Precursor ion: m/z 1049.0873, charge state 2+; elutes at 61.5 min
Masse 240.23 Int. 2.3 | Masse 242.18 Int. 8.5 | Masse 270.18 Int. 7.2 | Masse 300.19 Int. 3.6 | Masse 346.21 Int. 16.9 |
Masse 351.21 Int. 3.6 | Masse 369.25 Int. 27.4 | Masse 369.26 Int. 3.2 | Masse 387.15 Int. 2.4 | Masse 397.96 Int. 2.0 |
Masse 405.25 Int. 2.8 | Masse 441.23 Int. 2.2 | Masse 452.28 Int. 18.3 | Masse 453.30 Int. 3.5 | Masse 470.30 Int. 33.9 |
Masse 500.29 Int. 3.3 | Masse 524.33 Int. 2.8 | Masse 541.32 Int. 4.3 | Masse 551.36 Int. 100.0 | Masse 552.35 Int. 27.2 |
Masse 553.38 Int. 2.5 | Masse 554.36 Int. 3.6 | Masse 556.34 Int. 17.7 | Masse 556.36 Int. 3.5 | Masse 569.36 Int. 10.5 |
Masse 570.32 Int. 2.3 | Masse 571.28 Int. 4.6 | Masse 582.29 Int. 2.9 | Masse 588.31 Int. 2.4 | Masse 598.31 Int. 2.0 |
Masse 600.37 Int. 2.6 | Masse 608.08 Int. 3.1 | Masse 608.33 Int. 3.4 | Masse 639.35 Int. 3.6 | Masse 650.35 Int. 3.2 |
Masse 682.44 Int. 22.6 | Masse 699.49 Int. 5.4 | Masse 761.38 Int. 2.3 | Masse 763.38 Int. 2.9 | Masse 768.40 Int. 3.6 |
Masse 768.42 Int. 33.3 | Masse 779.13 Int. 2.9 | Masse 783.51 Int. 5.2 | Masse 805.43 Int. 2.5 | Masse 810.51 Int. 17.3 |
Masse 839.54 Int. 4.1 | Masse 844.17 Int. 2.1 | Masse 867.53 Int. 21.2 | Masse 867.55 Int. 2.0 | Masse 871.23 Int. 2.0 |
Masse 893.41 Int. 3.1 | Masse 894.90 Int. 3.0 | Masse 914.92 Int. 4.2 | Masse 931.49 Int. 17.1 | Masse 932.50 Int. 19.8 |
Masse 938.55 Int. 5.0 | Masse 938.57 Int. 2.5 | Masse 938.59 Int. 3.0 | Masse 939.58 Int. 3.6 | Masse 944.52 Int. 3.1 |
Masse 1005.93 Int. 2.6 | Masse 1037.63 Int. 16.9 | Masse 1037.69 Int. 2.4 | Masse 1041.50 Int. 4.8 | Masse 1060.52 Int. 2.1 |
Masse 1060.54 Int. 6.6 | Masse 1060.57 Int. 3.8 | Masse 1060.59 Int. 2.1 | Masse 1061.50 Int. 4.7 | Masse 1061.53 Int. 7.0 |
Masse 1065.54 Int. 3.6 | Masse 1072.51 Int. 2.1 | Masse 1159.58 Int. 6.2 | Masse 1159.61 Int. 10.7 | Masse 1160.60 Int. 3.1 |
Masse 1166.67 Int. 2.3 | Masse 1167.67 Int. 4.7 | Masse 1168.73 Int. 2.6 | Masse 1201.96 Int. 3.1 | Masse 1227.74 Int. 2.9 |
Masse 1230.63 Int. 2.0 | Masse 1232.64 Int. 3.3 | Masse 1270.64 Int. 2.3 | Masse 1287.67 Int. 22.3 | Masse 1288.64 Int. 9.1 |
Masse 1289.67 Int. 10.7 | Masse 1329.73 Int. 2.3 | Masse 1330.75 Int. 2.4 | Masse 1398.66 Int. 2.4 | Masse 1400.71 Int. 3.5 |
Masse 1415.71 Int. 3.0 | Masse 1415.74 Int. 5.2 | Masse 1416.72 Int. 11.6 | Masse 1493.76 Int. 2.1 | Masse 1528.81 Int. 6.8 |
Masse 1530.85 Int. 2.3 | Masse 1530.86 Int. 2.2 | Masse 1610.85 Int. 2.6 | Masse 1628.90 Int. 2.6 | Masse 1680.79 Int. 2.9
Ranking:
- [Carbamidomethyl]-VLVTVIQGAVEYPDPIAQK	75%
Annotated peaks: 242.18 (a2) | 270.18 (b2) | 300.19 (int. VTV) | 346.21 (y3) | 369.25 (b3) | 452.28 (b4-18) | 470.30 (b4) | 551.36 (b5-18) | 556.34 (y5) | 569.36 (b5) | 682.44 (b6) | 768.42 (y7) | 805.43 (y15-18^2+) | 810.51 (b7) | 867.53 (b8) | 931.49 (y8) | 932.50 (y8 13C) | 938.57 (b9) | 1037.63 (b10) | 1060.54 (y9) | 1159.61 (y10) | 1166.67 (b11) | 1230.63 (y11) | 1270.64 (y12-17) | 1287.67 (y12) | 1329.73 (b12) | 1398.66 (y13-17) | 1415.71 (y13) | 1528.81 (y14) | 1610.85 (y15-17)

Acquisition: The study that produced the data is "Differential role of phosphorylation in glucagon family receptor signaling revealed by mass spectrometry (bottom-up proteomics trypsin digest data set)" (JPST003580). The material is from Homo sapiens. Recorded for this sample: strain: FreeStyle 293-F; material: cells; treatment: glucagon (1-29); dose: 1 µM; time: 10 min. Protease used: trypsin.